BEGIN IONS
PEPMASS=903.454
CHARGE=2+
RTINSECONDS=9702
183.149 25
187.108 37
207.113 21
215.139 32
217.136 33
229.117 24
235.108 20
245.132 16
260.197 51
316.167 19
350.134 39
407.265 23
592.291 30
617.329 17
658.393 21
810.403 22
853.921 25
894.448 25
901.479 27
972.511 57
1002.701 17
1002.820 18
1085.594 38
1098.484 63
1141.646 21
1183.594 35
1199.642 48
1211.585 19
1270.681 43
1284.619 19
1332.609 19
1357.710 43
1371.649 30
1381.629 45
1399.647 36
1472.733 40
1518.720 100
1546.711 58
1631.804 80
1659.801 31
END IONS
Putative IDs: no confident match

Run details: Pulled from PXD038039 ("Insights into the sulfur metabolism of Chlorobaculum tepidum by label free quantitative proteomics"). The analysed material came from Chlorobaculum tepidum TLS. The sample: material: whole cell lysate; time: 20 hours post incubation. The proteins had been digested by trypsin. Tandem mass spectra were obtained by HCD.